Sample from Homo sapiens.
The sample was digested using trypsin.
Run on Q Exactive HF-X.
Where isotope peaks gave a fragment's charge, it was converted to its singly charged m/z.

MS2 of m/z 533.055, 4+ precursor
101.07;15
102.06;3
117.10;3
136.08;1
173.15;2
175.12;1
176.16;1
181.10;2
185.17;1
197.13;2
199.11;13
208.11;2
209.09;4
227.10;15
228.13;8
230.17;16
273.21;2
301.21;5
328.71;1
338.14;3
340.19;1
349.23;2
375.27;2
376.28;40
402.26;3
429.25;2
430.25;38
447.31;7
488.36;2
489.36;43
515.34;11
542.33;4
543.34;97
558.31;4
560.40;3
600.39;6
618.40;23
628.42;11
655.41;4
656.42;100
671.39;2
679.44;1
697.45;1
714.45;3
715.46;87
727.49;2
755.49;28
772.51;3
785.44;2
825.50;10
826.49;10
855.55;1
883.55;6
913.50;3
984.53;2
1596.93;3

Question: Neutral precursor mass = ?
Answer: 2128.191 Da [(m/z − 1.00728) × 4].

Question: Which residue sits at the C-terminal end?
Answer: Lysine (K)

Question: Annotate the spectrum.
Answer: {"imm(Q)": 101.07, "imm(E)": 102.06, "cleaved tag": 230.17, "a(1)": 273.21, "b(1)": 301.21, "y(1)": 376.28, "a(2)": 402.26, "b(2)": 430.25, "y(2)": 447.31, "b(3)": 558.31, "y(3)": 560.40, "b(4)": 671.39, "b(5)": 785.44, "b(6)": 913.50, "b(7)": 984.53}

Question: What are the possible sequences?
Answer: {"(+229.16)-AEQINQAAGEASAVLAK(+229.16)": "near certain, 99%"}